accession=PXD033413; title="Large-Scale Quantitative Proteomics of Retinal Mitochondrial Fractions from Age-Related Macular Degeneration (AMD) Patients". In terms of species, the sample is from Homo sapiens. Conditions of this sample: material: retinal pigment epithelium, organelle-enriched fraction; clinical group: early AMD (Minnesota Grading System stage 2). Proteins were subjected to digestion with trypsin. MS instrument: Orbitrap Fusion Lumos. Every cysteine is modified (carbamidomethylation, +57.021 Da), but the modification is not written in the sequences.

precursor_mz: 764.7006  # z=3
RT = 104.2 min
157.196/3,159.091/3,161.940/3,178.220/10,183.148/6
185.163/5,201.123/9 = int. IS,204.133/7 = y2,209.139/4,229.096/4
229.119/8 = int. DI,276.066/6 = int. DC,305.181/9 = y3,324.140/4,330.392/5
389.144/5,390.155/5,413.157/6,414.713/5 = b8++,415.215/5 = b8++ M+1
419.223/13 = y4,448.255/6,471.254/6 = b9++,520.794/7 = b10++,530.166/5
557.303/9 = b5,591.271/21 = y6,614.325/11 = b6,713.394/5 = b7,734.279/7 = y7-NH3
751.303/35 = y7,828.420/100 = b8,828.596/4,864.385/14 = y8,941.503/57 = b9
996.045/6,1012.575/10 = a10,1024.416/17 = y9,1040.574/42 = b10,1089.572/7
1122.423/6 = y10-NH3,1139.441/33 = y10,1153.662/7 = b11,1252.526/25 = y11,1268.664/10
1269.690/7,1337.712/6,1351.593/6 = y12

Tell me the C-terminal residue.
Lysine (K)

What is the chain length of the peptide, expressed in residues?
It has 21 residues.

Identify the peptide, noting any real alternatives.
RISAEGVDIVLDCLCGDNTGK (confidence 99%)

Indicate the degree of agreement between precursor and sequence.
Expected m/z 764.7035; deviation -3.8 ppm.

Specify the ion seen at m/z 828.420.
m/z 828.420, ion b8, the first 8 residues (RISAEGVD), charge 1+.